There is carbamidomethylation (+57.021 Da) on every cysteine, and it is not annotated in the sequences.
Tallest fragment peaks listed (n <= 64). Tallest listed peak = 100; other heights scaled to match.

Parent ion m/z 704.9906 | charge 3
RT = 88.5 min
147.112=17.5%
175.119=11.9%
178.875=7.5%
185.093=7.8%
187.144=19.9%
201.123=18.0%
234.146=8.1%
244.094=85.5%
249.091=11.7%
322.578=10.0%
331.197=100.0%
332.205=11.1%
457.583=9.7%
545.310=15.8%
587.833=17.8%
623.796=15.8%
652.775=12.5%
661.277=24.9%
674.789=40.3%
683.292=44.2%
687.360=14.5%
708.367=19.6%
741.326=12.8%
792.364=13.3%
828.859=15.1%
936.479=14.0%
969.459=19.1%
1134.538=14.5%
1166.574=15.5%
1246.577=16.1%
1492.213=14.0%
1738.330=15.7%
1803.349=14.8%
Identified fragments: 147.112 = y1 +K | 234.146 = y2 +S | 331.197 = y3 +P | 1246.577 = y11 | 623.796 = y11(2+) | 244.094 = b3 +GAD
Leading candidate: GADITM(ox)VYGINHESYDPSK (tentative, 45%) or GADLTM(ox)VYGINHESYDPSK (tentative, 45%)
These differ only by I and L, which have the same mass.

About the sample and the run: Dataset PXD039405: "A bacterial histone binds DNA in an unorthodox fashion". Experimental condition: organism: Bdellovibrio bacteriovorus; material: cells; extract: whole cell extract; method: Q Exactive, HCD, 120 min gradient. The proteins were cleaved with trypsin. Note that fragmentation was by HCD.